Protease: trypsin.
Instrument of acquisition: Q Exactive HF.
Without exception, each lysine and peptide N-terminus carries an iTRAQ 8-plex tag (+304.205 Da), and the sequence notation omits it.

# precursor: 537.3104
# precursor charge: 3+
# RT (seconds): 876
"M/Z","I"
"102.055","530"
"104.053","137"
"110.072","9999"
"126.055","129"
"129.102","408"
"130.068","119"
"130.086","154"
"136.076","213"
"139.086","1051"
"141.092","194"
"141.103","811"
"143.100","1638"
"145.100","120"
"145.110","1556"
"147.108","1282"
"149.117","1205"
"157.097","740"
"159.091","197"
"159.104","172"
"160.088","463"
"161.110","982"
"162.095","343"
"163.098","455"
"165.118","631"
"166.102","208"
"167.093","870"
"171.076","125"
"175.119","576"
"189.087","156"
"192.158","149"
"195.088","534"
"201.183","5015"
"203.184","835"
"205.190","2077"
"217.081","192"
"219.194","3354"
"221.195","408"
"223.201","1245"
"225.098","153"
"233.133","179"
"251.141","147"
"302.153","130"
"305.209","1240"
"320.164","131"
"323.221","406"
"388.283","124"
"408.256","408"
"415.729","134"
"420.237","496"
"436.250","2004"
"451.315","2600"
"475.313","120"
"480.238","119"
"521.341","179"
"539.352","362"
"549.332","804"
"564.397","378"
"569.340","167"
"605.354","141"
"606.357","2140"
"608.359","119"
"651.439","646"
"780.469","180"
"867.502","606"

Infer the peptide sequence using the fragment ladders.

The precursor m/z of 537.3104 at charge 3+ translates to a neutral mass of 1608.909 Da.

The y series goes from the C-terminus, and its starting value is water plus a proton (19.018):
y1 451.315: +432.297 = K(+304.21)
y3 651.439: +200.124 = a gap (could be L/I + S, or T + V, in either order)
y4 780.469: +129.030 = E
y5 867.502: +87.033 = S
How far from the last y ion to MH+? 742.41 = a gap, left open

b ladder, starting at 1.007 for a proton, read from the N-terminus:
b1 436.250: +435.243 = M with the terminal +304.21
b2 549.332: +113.082 = L/I
b3 606.357: +57.025 = G

Given the precursor mass, the b ion at 606.357 and the y ion at 867.502 break bonds that are 137.06 apart: H

From these steps alone: MLGHSE{200.124}K. Read L as L or I.

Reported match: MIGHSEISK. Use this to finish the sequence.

IS accounts for the 200.124 gap (calc. 200.116).
Total: 1608.912 Da calculated, 1608.909 Da from the precursor.

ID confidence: confident, 98%
Fragment ions:
y1 451.315
y3 651.439
y4 780.469
y5 867.502
b1 436.250
b2 549.332
b3 606.357
b5++ 415.729
b6++ 480.238
a1 408.256
a2 521.341
E immonium 102.055
M immonium 104.053
H immonium 110.072
tag ion 305.209